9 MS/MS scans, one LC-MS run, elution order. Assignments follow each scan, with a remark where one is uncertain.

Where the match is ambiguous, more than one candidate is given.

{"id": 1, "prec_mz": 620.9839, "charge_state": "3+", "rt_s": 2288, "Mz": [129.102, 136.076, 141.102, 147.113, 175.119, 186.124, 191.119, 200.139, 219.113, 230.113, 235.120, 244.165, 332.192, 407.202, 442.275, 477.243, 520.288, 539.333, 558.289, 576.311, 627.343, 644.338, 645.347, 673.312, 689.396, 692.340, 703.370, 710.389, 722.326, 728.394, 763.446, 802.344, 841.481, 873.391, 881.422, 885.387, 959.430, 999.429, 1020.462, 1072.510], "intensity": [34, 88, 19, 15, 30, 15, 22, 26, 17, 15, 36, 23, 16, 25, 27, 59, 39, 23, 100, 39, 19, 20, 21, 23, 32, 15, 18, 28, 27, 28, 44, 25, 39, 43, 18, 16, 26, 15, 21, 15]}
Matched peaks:
y1 +K 147.113
y2 +P 244.165
y7 763.446
b2 +HP 235.120
b6 722.326
b7 +Y 885.387
b8 +N 999.429
y1-18 129.102
int PTHA 407.202
int PTHAL 520.288
Y immonium 136.076
What it could be:
1) HPSWDVYNVPTHALPK (90%)
Theoretical neutral mass: 1859.9319 Da
Error: -1.1 ppm
Explained intensity: 31%

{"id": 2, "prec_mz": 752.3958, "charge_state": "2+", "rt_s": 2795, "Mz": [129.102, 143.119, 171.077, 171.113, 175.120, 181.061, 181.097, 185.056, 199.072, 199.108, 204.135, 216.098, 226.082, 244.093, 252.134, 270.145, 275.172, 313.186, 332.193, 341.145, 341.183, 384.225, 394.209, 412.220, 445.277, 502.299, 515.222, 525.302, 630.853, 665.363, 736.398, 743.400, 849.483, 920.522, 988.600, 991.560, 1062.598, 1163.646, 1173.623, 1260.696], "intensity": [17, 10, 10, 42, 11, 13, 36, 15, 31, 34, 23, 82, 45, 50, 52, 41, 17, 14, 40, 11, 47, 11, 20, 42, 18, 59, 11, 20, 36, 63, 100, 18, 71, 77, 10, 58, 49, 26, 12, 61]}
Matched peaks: none
What it could be: no confident match

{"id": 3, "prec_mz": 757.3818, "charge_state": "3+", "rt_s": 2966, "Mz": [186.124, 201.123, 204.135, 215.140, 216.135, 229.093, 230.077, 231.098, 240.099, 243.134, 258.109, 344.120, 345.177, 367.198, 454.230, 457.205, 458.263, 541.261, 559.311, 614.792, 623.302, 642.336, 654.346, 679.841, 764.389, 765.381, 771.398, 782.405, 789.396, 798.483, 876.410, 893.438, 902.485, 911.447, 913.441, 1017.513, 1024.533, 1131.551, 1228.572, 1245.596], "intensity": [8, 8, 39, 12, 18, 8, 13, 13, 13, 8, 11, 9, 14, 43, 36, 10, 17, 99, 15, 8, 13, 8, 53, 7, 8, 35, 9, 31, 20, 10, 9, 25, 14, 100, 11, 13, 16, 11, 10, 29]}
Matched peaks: none
What it could be: no reliable match

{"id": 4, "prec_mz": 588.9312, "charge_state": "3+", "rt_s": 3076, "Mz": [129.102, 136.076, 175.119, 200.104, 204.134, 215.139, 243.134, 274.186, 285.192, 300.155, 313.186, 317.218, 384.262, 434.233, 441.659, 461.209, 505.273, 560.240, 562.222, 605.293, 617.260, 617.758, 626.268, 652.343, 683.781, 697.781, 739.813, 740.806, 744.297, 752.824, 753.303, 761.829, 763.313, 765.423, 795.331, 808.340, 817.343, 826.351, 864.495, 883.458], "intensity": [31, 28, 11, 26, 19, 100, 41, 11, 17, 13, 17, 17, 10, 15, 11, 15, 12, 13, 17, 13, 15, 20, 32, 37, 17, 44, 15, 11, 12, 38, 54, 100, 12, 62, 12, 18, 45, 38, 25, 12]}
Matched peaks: none
What it could be: no confident match

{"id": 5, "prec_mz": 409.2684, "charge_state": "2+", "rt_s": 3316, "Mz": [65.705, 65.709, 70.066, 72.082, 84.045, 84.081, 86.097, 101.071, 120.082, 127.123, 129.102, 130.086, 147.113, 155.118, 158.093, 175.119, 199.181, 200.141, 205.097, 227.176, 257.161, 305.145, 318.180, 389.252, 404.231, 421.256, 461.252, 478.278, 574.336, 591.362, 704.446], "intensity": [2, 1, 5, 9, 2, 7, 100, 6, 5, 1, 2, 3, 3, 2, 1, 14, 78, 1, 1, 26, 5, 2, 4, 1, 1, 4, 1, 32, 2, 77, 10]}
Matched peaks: none
What it could be: no reliable match

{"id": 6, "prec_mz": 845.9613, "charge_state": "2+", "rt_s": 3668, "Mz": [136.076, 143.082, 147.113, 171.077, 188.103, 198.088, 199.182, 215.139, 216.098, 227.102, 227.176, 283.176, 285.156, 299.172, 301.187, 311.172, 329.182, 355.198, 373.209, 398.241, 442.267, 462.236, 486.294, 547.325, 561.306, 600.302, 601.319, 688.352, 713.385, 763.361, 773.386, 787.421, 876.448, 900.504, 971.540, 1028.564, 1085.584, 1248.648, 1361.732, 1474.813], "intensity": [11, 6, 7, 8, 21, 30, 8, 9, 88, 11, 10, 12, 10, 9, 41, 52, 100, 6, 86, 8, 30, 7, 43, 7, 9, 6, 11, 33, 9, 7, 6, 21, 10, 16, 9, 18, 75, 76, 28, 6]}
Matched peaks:
y1 +K 147.113
y3 +PE 373.209
y4 +L 486.294
y5 +D 601.319
y6 +S 688.352
y7 +V 787.421
y8 +L 900.504
y9 +A 971.540
y10 +G 1028.564
y11 +G 1085.584
y12 +Y 1248.648
y13 +L 1361.732
y14 +L 1474.813
b2 +NT 216.098
b3 +L 329.182
b4 +L 442.267
y3-18 355.198
b2-18 198.088
b3-18 311.172
b8-17 773.386
a2 188.103
a3 301.187
int LL-28 199.182
int TL 215.139
int PE 227.102
int LL 227.176
int GGAL 299.172
Y immonium 136.076
What it could be:
1) NTLLYGGALVSDLPEK selected as M+1 (90%)
Theoretical neutral mass: 1688.8985 Da
Explained intensity: 90%

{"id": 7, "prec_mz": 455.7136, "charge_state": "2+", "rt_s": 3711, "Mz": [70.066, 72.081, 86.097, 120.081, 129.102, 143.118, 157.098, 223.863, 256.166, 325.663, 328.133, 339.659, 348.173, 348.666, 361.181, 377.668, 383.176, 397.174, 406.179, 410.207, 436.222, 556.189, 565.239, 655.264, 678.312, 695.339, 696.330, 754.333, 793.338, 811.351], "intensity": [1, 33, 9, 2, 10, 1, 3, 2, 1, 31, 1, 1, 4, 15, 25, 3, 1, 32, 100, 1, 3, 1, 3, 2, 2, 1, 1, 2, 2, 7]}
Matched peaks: none
What it could be: unknown

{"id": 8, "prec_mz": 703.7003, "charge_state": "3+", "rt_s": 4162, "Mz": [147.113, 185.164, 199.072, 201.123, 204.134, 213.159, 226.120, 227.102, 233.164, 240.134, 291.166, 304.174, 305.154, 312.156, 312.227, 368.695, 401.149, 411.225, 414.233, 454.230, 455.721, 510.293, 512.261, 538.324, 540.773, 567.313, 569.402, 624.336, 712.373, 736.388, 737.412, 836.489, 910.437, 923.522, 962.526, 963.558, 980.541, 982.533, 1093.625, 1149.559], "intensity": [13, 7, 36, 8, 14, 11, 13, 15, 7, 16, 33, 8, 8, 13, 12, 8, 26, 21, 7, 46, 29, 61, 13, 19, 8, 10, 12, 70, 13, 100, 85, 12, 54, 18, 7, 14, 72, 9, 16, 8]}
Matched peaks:
y1 +K 147.113
y5 569.402
y9 963.558
What it could be:
1) AGEDDILFADVADAHPLIVK (60%)

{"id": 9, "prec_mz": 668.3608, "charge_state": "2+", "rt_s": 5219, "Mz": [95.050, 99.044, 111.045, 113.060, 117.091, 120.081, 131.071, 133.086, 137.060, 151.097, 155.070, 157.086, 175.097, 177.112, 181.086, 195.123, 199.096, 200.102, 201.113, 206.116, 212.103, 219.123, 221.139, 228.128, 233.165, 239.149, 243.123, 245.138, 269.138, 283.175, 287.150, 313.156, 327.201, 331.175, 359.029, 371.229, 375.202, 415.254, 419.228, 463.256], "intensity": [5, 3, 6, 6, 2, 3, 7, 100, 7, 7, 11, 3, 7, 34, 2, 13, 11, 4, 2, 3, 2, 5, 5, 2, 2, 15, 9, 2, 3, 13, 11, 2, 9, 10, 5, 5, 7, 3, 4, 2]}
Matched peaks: none
What it could be: no peptide assigned

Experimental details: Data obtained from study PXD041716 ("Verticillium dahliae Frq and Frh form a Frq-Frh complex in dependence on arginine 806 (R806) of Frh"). The sample was sourced from Verticillium dahliae JR2. Experimental condition: strain: JR2; material: mycelium; medium: simulated xylem medium (liquid); time: 2 days. Protease for the digest: trypsin. Fragment spectra were generated by HCD and measured on Q Exactive HF.